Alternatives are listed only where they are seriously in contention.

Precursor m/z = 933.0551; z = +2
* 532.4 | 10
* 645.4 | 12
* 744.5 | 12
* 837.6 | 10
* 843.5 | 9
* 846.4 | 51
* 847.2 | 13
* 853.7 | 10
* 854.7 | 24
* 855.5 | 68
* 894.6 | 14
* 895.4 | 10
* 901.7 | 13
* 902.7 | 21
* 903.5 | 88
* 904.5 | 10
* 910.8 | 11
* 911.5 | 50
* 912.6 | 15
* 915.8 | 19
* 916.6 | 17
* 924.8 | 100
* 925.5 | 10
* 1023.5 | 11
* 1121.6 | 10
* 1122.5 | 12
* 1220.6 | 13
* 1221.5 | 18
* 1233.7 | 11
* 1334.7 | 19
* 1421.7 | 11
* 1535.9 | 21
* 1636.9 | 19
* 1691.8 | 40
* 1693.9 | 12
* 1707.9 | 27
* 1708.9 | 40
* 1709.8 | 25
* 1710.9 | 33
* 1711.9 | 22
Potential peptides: {"(+229.16)-TNSTFNQVVLK(+229.16)R": "99%"}
Mods: a TMT 6/10/11-plex tag on the N-terminus and a TMT 6/10/11-plex tag on K11; Error: +1.1 ppm; Taxon: Mus musculus
Labelled peaks:
- y2 or b3, 532.4
- y3, 645.4
- y4, 744.5
- y5, 843.5
- b11++, 846.4
- b6, 894.6
- b6 iso1, 895.4
- precursor-NH3++, 924.8
- b8, 1121.6
- b9, 1220.6

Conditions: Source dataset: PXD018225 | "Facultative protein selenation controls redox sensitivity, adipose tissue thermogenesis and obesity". The biological material was derived from Mus musculus. Protease used: trypsin. Fragment spectra were generated by CID and measured on LTQ Orbitrap Velos. MS2 resolution: low (0.5 m/z tolerance).